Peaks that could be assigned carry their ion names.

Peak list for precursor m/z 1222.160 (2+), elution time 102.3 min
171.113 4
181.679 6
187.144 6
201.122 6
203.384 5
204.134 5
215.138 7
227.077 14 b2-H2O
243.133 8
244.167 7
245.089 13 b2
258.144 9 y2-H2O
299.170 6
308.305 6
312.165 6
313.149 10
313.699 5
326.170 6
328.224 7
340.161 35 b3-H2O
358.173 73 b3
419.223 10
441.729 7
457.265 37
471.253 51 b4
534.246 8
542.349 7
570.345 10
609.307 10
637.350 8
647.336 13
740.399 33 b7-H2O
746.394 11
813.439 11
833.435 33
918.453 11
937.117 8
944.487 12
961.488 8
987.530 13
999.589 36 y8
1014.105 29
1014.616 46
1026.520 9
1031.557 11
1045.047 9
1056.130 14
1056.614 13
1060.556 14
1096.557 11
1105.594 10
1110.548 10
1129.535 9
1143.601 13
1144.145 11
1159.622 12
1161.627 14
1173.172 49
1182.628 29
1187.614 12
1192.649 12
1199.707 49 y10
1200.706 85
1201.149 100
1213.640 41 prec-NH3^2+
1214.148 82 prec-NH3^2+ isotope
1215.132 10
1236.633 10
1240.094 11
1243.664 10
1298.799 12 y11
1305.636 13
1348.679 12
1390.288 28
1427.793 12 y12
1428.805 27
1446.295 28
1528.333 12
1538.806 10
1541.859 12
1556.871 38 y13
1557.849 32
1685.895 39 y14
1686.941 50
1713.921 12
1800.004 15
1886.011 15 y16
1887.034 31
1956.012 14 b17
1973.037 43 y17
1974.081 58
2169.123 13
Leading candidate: [+43.0058]-NSLISSLEEEVSILNRQVLEK
Match confidence: almost certain, 99%
PTMs: carbamylation on the N-terminus
Monoisotopic mass: 2442.2966 Da
Intensity explained: 33%
Bond coverage: 11 of 20
From protein: Nuclear mitotic apparatus protein 1 (NUMA1, Q14980)
Precursor neutral mass: 2442.305 Da

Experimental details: organism=Homo sapiens. The protease used was trypsin. Spectra were acquired by HCD fragmentation.